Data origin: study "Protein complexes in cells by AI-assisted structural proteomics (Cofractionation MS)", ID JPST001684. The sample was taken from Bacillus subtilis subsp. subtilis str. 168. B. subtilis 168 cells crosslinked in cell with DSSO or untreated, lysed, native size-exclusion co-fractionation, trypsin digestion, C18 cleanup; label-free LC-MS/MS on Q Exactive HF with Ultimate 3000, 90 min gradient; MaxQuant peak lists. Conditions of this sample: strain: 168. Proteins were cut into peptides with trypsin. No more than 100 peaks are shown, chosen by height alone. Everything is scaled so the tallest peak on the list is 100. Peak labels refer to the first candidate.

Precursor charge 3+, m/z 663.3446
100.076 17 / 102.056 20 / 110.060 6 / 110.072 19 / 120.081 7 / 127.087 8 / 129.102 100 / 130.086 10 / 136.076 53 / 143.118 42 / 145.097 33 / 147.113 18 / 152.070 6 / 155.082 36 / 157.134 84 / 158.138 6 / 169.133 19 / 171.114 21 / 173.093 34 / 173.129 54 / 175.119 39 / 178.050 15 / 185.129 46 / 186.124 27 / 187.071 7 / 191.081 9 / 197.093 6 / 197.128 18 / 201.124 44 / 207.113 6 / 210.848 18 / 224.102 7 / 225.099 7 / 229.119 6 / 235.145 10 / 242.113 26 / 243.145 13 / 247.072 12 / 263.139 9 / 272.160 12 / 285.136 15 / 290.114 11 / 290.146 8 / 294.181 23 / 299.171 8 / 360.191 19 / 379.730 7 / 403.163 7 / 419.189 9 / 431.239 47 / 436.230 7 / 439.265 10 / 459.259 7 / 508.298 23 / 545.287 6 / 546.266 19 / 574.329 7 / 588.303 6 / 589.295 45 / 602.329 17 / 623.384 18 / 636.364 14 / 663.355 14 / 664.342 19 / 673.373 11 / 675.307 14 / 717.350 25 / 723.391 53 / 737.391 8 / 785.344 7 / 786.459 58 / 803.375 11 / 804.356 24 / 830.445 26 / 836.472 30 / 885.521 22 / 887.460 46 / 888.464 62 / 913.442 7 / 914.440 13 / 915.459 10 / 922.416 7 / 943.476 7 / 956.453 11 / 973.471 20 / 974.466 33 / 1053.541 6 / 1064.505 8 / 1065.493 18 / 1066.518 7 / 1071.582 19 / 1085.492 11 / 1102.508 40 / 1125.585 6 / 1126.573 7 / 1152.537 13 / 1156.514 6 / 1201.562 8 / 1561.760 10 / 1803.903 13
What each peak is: 129.102 y1-H2O | 157.134 a2 | 786.459 b8 | 136.076 Imm-Y | 431.239 y3 | 185.129 b2 | 974.466 y8 | 804.356 y6 | 294.181 y2 | 885.521 b9 | 102.056 Imm-E | 360.191 internal PVY | 546.266 y4 | 110.072 Imm-H | 1071.582 b11 | 623.384 b7 | 147.113 y1 | 675.307 y5 | 1803.903 y16 | 243.145 internal GGK | 1085.492 y9-H2O | 956.453 y8-H2O | 1561.760 y13 | 130.086 y1-NH3 | 299.171 b4 | 120.081 Imm-F | 459.259 internal PVYV | 588.303 internal PVYVE | 158.138 a2 M+1
Peptide matches:
1) LAGGKPVYVEGLEEN(deam)HFK, 0.98
Modified residues: deamidation on N15; Formula: C91H138N22O28; Theoretical neutral mass: 1987.0051 Da; Precursor error: +3.5 ppm; Share of listed intensity explained: 37%; Backbone bonds with an ion: 14 of 17; Precursor neutral mass: 1987.012 Da; Order not shown by the fragments: L1-A2, P6-V7